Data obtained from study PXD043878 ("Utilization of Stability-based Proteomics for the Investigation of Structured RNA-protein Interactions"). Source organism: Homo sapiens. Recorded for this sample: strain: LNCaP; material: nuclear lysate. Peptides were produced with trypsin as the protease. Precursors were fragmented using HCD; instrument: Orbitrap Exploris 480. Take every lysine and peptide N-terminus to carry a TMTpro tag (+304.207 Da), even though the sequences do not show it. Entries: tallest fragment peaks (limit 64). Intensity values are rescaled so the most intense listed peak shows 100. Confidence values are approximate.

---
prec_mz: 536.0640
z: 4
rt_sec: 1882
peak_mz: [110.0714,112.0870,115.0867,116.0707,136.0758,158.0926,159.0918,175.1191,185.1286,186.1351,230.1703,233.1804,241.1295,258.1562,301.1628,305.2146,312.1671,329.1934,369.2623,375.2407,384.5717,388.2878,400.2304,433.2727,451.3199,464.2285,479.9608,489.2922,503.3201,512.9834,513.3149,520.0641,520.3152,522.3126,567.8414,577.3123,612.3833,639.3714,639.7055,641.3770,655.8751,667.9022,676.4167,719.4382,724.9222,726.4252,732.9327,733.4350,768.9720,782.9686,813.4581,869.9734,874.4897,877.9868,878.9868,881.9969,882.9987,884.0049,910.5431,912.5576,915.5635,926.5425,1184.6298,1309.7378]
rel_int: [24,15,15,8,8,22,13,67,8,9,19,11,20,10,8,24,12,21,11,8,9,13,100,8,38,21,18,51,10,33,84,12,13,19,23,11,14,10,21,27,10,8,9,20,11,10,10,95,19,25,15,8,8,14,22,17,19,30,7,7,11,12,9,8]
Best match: KREELSNVLAAM[+15.9949]R
Certainty: very strong
Modifications: oxidation on M12
Molecular formula: C79[13C]14H163N23[15N]4O27S
Calculated monoisotopic mass: 2140.2284 Da
Error: -0.7 ppm
Explained intensity: 58%
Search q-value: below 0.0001
Protein match: Large ribosomal subunit protein eL36 (RPL36, Q9Y3U8)
Location: 86-98
Measured neutral mass: 2140.227 Da
Residues whose order the peaks leave open: R2-E4, L5-S6
Peak labels: 112.0870 Imm-R-NH3, 158.0926 y1-NH3, 175.1191 y1, 258.1562 y2-CH4SO, 305.2146 cleaved tag, 329.1934 y3-CH4SO, 369.2623 b1(2+), 384.5717 b4(3+), 400.2304 y4-CH4SO, 464.2285 y4, 489.2922 b7(3+), 503.3201 b3-NH3(2+), 513.3149 y5-CH4SO, 520.0641 parent-CH4SO(4+), 520.3152 parent-CH4SO(4+) isotope, 522.3126 b8(3+), 567.8414 b4-NH3(2+), 577.3123 y5, 612.3833 y6-CH4SO, 667.9022 b6-NH3(2+), 676.4167 b6(2+), 724.9222 b7-NH3(2+), 726.4252 y7-CH4SO, 733.4350 b7(2+), 782.9686 b8(2+), 813.4581 y8-CH4SO, 910.5431 b11(2+), 926.5425 y9-CH4SO, 1184.6298 y11-CH4SO